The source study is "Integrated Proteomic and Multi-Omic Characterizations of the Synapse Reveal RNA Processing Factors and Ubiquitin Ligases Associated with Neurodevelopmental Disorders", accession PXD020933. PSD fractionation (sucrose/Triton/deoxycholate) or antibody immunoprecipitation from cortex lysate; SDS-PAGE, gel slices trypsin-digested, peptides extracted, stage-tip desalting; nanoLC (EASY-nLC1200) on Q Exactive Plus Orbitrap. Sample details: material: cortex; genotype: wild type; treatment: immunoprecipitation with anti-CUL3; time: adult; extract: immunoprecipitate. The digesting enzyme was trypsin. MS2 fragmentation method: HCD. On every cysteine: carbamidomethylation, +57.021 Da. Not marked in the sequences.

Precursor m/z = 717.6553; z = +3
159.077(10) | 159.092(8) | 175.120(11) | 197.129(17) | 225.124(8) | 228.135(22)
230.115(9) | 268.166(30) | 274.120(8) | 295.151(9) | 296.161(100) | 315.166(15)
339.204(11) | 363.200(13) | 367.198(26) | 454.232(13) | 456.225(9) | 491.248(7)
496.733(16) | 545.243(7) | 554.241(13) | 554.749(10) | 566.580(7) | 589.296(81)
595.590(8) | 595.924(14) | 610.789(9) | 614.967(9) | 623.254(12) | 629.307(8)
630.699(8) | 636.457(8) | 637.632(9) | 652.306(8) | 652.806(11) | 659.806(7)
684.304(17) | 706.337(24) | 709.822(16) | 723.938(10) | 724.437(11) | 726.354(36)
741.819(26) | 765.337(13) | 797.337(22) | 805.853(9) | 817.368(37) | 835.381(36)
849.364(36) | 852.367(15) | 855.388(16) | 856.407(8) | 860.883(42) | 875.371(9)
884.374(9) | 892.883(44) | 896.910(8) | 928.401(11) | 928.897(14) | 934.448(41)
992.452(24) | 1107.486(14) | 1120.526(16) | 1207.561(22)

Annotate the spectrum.
175.120: y1 | 363.200: y3 | 589.296: y5 | 295.151: y5²⁺ | 726.354: y6 | 855.388: y7 | 992.452: y8 | 496.733: y8²⁺ | 1107.486: y9 | 554.241: y9²⁺ | 610.789: y10²⁺ | 684.304: y11²⁺ | 741.819: y12²⁺ | 805.853: y13²⁺ | 849.364: y14²⁺ | 892.883: y15²⁺ | 928.401: y16²⁺ | 225.124: b2 | 296.161: b3 | 367.198: b4 | 454.232: b5 | 545.243: y9-H2O²⁺ | 652.306: y11-CH4SO²⁺ | 709.822: y12-CH4SO²⁺ | 797.337: y13-NH3²⁺ | 817.368: y14-CH4SO²⁺ | 860.883: y15-CH4SO²⁺ | 884.374: y15-NH3²⁺ | 197.129: a2 | 268.166: a3 | 339.204: a4 | 159.077: internal AS | 230.115: internal AAS | 652.806: y11-CH4SO²⁺ 13C | 928.897: y16²⁺ 13C

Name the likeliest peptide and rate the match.
[-17.0265]-QLAASSQDM[+15.9949]IDHEHPESTR
Posterior probability: 99%

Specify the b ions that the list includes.
b2, b3, b4 and b5.

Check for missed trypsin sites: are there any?
It has none.